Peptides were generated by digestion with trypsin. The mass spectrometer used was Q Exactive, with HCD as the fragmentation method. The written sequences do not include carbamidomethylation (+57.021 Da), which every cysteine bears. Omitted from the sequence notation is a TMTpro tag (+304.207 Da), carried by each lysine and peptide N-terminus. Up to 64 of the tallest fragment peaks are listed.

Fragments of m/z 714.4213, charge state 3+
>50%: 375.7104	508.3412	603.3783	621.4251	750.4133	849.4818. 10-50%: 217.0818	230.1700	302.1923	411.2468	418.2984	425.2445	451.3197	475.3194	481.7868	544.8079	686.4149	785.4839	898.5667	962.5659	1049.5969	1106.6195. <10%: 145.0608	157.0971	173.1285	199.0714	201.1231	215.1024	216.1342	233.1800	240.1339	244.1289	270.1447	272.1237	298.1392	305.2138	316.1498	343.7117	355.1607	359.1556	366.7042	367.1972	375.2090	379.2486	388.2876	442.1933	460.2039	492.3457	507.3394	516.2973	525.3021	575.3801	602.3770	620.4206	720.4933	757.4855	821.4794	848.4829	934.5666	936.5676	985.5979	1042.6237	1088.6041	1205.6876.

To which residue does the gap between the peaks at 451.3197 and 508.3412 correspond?
The match is glycine (G): gap 57.0215, residue mass 57.0215.

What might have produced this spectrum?
LGQM[Oxidation]VLSGVDTVLGK
Assignment confidence: near certain, 99%

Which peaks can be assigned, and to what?
145.0608 is int. SG, 157.0971 is int. GV, 173.1285 is int. LS-CO, 199.0714 is int. DT-H2O, 201.1231 is int. LS, 215.1024 is int. VD, 217.0818 is int. DT, 244.1289 is int. SGV, 272.1237 is int. GVD, 298.1392 is int. VDT-H2O, 305.2138 is whole tag, 316.1498 is int. VDT, 359.1556 is int. SGVD, 418.2984 is b1, 451.3197 is y1, 475.3194 is b2, 508.3412 is y2, 575.3801 is a3, 603.3783 is b3, 621.4251 is y3, 686.4149 is b4-CH4SO, 720.4933 is y4, 750.4133 is b4, 785.4839 is b5-CH4SO, 849.4818 is b5, 898.5667 is b6-CH4SO, 934.5666 is a6, 936.5676 is y6, 962.5659 is b6, 985.5979 is b7-CH4SO, 1042.6237 is b8-CH4SO, 1049.5969 is b7, 1088.6041 is b8-H2O, 1106.6195 is b8, 1205.6876 is b9

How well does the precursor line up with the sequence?
Computed m/z 714.4214, giving -0.1 ppm error.

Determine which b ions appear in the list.
b1, b2, b3, b4, b5, b6, b7, b8 and b9.

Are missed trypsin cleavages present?
No.

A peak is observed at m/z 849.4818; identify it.
Peak m/z 849.4818 -> b5: the first 5 residues (LGQMV), charge 1+.